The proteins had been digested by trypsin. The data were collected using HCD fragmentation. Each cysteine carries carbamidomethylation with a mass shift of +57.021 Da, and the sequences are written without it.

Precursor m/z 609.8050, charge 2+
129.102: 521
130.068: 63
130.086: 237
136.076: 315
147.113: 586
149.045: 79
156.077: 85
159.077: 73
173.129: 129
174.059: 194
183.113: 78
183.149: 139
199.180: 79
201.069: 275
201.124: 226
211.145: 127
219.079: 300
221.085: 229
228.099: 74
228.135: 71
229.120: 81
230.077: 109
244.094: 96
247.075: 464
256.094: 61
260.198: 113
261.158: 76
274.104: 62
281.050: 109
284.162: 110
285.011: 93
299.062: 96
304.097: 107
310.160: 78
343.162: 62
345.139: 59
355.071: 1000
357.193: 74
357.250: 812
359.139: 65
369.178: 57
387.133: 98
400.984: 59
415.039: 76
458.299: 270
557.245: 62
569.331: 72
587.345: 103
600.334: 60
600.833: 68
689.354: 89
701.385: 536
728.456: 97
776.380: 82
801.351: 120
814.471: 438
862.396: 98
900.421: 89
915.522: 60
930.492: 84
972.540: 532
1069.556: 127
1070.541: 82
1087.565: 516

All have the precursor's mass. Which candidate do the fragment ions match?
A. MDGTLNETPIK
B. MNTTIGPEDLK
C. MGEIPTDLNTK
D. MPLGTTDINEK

Pick A, MDGTLNETPIK. b and y ions with a match: 12 for A, 3 for B, 2 for C and 2 for D.

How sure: high
Annotation:
| m/z | ion |
|---|---|
| 147.11 | y1 +K |
| 260.20 | y2 +I |
| 357.25 | y3 +P |
| 458.30 | y4 +T |
| 587.35 | y5 +E |
| 701.39 | y6 +N |
| 814.47 | y7 +L |
| 915.52 | y8 +T |
| 972.54 | y9 +G |
| 1087.57 | y10 +D |
| 247.08 | b2 +MD |
| 304.10 | b3 +G |
| 129.10 | y1-H2O |
| 130.09 | y1-NH3 |
| 569.33 | y5-H2O |
| 1069.56 | y10-H2O |
| 1070.54 | y10-NH3 |
| 387.13 | b4-H2O |
| 219.08 | a2 |
| 159.08 | int GT |
| 183.15 | int PI-CO |
| 211.15 | int PI |
| 228.14 | int LN |
| 244.09 | int NE |
| 256.09 | int DGT-H2O |
| 274.10 | int DGT |
| 345.14 | int NET |